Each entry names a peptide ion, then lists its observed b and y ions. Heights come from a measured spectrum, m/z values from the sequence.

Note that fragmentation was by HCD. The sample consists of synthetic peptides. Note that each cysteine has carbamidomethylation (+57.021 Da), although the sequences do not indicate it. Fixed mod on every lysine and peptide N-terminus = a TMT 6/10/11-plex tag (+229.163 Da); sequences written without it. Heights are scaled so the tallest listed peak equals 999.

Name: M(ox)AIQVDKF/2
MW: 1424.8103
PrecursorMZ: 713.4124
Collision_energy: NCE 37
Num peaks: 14
166.086 30 y1
377.206 120 b1
448.243 120 b2
523.344 999 y2
561.327 80 b3
630.873 50 b7^2
638.371 280 y3
689.385 90 b4
737.440 290 y4
788.454 20 b5
865.498 360 y5
903.481 70 b6
978.582 230 y6
1049.619 410 y7

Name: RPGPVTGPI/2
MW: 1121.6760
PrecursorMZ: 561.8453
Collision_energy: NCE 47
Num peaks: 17
132.102 10 y1
229.155 999 y2
286.176 130 y3
319.203 190 b4^2
368.737 80 b5^2
386.271 250 b1
387.224 10 y4
419.261 80 b6^2
447.772 110 b7^2
496.298 40 b8^2
540.346 40 b3
583.345 20 y6
637.398 50 b4
736.467 40 b5
737.419 50 y8
837.514 40 b6
894.536 60 b7

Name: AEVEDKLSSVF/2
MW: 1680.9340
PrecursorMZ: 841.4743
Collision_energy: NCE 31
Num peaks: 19
166.086 10 y1
265.155 20 y2
301.207 190 b1
430.250 330 b2
529.318 160 b3
565.827 270 b6^2
622.369 420 b7^2
658.361 170 b4
665.885 440 b8^2
709.401 999 b9^2
758.935 959 b10^2
773.388 669 b5
909.561 440 y6
1024.588 90 y7
1130.646 20 b6
1153.630 110 y8
1252.699 110 y9
1330.762 10 b8
1381.741 100 y10

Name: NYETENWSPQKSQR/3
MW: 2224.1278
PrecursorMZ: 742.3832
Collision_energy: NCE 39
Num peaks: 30
175.119 999 y1
303.178 180 y2
344.213 989 b1
374.237 70 y4^2
390.210 290 y3
438.267 40 y5^2
486.793 639 y6^2
507.276 360 b2
530.309 290 y7^2
623.349 170 y8^2
636.319 569 b3
680.370 270 y9^2
737.367 360 b4
744.891 50 y10^2
747.467 60 y4
795.415 150 y11^2
859.937 70 y12^2
866.409 390 b5
875.526 50 y5
918.470 40 b11^2
941.468 100 y13^2
961.986 30 b12^2
972.579 529 y6
980.452 559 b6
1026.015 370 b13^2
1059.611 260 y7
1166.532 70 b7
1245.690 60 y8
1253.564 40 b8
1359.733 30 y9

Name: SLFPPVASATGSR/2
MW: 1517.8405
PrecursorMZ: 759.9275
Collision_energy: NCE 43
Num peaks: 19
175.119 190 y1
262.151 30 y2
317.202 999 b1
319.172 60 y3
420.220 60 y4
423.227 20 y9^2
430.286 759 b2
471.754 20 y10^2
491.257 60 y5
577.355 589 b3
578.289 30 y6
649.326 90 y7
674.407 30 b4
748.395 30 y8
845.448 140 y9
870.529 20 b6
942.500 310 y10
1089.569 60 y11
1202.653 30 y12

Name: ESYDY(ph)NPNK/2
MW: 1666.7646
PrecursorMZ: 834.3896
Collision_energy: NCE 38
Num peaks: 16
359.213 559 b1
376.276 490 y1
446.245 300 b2
490.319 100 y2
587.371 999 y3
609.308 140 b3
701.414 190 y4
724.335 729 b4
944.444 180 y5
967.365 120 b5
1059.471 60 y6
1081.408 320 b6
1178.460 20 b7
1222.534 50 y7
1292.503 90 b8
1309.566 100 y8

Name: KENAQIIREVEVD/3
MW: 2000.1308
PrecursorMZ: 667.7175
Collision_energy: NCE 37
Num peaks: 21
134.045 208 y1
233.113 180 y2
294.218 194 b1^2
358.739 375 b2^2
415.760 402 b3^2
451.279 208 b4^2
515.308 999 b5^2
571.850 888 b6^2
587.428 125 b1
628.392 361 b7^2
706.443 55 b8^2
746.368 69 y6
770.964 236 b9^2
820.498 125 b10^2
859.452 153 y7
885.020 291 b11^2
1029.609 55 b5
1100.595 97 y9
1171.632 97 y10
1285.675 97 y11
1414.717 55 y12

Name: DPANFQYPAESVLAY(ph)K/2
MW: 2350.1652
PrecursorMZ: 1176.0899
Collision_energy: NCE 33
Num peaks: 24
345.197 999 b1
376.276 330 y1
442.250 30 b2
513.287 120 b3
619.305 280 y2
627.330 280 b4
690.343 300 y3
725.365 10 y10^2
774.398 210 b5
803.427 270 y4
902.457 539 b6
989.527 180 y6
1003.995 40 y15^2
1065.520 490 b7
1118.570 90 y7
1233.610 40 b9
1286.660 500 y9
1362.653 50 b10
1449.723 130 y10
1548.753 40 b12
1661.837 30 b13
1724.850 20 y12
1732.874 30 b14
1838.893 20 y13

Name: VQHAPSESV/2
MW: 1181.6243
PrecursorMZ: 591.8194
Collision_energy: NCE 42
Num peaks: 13
118.086 80 y1
205.118 160 y2
329.239 300 b1
333.200 280 b4^2
334.161 10 y3
381.727 30 b5^2
421.193 20 y4
425.243 50 b6^2
457.297 999 b2
489.764 30 b7^2
518.246 90 y5
594.356 739 b3
665.393 480 b4